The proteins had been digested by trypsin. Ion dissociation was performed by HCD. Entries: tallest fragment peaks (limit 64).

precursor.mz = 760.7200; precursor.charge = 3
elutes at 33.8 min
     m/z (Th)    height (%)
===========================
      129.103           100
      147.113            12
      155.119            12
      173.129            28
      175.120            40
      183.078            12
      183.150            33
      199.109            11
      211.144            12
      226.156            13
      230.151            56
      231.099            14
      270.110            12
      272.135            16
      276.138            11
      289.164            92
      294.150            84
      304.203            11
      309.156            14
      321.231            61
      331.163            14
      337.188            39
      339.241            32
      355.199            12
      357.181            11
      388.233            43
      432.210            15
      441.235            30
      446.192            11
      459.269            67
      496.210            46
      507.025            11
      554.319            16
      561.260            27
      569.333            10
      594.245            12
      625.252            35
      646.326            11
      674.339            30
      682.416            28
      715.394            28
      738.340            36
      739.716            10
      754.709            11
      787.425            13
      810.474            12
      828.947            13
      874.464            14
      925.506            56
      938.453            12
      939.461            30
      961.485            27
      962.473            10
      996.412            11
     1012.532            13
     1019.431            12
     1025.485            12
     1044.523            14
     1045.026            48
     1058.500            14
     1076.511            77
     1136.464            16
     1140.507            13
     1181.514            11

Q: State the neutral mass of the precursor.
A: Multiplying (m/z − 1.00728) by 3 gives a neutral mass of 2279.138 Da.

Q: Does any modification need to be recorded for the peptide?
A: Yes. Modification(s): oxidation on M19.

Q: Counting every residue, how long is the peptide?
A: 20 residues.

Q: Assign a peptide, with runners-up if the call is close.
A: KPITEIQDSKDSSLLESDM(+15.99)K
Estimated confidence: firm, 99%

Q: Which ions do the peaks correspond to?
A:
- 129.103: y1-H2O+
- 147.113: y1+
- 226.156: b2+
- 230.151: y2-CH4SO+
- 276.138: y2-H2O+
- 294.150: y2+
- 321.231: b3-H2O+
- 331.163: internal DSK
- 339.241: b3+
- 357.181: internal IQD
- 432.210: y4-CH4SO+
- 441.235: internal PITE
- 446.192: internal DSKD
- 496.210: y4+
- 554.319: internal PITEI
- 569.333: b5+
- 625.252: y5+
- 674.339: y6-CH4SO+
- 682.416: b6+
- 738.340: y6+
- 754.709: p-H2O+++
- 787.425: y7-CH4SO+
- 810.474: b7+
- 925.506: b8+
- 938.453: y8+
- 961.485: y9-CH4SO+
- 1012.532: b9+
- 1025.485: y9+
- 1076.511: y10-CH4SO+
- 1140.507: y10+

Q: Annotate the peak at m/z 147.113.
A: mz=147.113; ion=y1+; description=the last residue (K), charge 1+

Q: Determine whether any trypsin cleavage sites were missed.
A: The peptide has 1, after K10.